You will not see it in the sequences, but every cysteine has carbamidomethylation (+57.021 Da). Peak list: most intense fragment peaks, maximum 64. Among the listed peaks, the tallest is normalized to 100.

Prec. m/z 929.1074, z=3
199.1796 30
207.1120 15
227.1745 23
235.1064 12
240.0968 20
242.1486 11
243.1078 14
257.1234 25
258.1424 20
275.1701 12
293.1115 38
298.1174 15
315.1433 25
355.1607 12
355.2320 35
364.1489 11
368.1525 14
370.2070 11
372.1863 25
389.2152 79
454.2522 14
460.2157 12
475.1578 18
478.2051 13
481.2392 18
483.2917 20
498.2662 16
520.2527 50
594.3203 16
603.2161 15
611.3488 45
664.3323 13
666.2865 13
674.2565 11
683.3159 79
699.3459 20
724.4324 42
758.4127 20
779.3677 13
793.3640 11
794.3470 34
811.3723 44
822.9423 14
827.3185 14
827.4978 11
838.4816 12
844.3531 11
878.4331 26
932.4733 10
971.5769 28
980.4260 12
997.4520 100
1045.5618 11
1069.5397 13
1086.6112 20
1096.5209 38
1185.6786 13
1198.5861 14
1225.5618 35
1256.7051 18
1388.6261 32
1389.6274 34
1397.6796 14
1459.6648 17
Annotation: 275.1701: y_2 +QK; 389.2152: y_3 +N; 520.2527: y_4 +M; 683.3159: y_5 +Y; 811.3723: y_6 +Q; 997.4520: y_7 +W; 1096.5209: y_8 +V; 1225.5618: y_9 +E; 1388.6261: y_10 +Y; 1459.6648: y_11 +A; 227.1745: b_2 +II; 355.2320: b_3 +Q; 483.2917: b_4 +Q; 611.3488: b_6 +GA; 724.4324: b_7 +I; 838.4816: b_8 +N; 1069.5397: b_10 +CA; 1198.5861: b_11 +E; 1397.6796: b_13 +QA; 258.1424: y_2-NH3; 372.1863: y_3-NH3; 666.2865: y_5-NH3; 794.3470: y_6-NH3; 980.4260: y_7-NH3; 594.3203: b_6-NH3; 199.1796: a_2; 207.1120: internal AY-CO; 235.1064: internal AY; 242.1486: internal IQ; 243.1078: internal NQ; 257.1234: internal QQ; 293.1115: internal YE; 315.1433: internal WQ; 364.1489: internal AYE; 370.2070: internal IQQ; 475.1578: internal NCAE; 478.2051: internal WQY; 1389.6274: y_10 M+1
Best candidate: IIQQGAINCAEQAYEVWQYMNQK - 0.99
Chemical formula: C122H185N33O38S2 | Cleavages seen: 18 of 22 | Observed mass: 2784.300 Da | Residues the ladder does not order: G5-A6, C9-A10, Q22-K23

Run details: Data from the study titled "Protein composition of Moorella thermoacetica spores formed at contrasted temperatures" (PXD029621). Species sampled: Moorella thermoacetica ATCC 39073. Sample conditions: strain: ATCC 39073; material: spores; treatment: sporulation at 55 °C; medium: meat liver agar; extract: total spore protein extract. Protein digestion was performed with trypsin. The peptide ions were fragmented by HCD; the mass spectrometer was Exactive Plus.